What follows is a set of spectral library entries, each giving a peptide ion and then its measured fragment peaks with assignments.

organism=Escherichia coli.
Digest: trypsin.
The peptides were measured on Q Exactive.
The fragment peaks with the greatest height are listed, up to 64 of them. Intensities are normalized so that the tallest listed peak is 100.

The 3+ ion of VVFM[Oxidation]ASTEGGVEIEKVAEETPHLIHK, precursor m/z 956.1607
<pre>
120.081 / 44% immonium F;
121.479 / 11%;
122.008 / 12%;
126.147 / 13%;
129.102 / 30% y1-H2O;
132.653 / 13%;
142.703 / 13%;
152.059 / 12%;
153.491 / 13%;
157.854 / 15%;
163.241 / 14%;
171.149 / 76% a2;
173.913 / 16%;
174.172 / 14%;
199.144 / 41% b2;
214.086 / 81%;
219.079 / 28%;
219.116 / 54%;
219.149 / 16%;
240.920 / 13%;
255.598 / 14%;
260.848 / 14%;
266.161 / 18% y2-H2O;
271.480 / 19%;
284.172 / 45% y2;
295.111 / 74%;
330.184 / 17%;
346.212 / 33% b3;
397.256 / 17% y3;
493.248 / 28% b4;
550.885 / 18%;
603.522 / 17%;
606.990 / 19%;
744.454 / 49% y6;
751.464 / 19%;
843.797 / 20%;
845.500 / 21% y7;
877.438 / 18%;
902.529 / 17%;
913.507 / 19%;
974.545 / 21% y8;
993.538 / 35% y18^2;
994.037 / 51% y18^2+i;
1074.610 / 20%;
1075.112 / 38%;
1103.583 / 41% y9;
1106.610 / 22%;
1108.582 / 22% y20^2;
1152.101 / 57% y21^2;
1152.599 / 100% y21^2+i;
1174.623 / 60% y10;
1178.604 / 26% y22-H2O^2;
1187.616 / 43% y22^2;
1188.119 / 74% y22^2+i;
1204.686 / 32%;
1229.639 / 26%;
1247.206 / 25%;
1261.640 / 25%;
1273.685 / 30% y11;
1402.789 / 24%;
1531.828 / 20%;
1907.417 / 19%
</pre>
Match confidence: 99%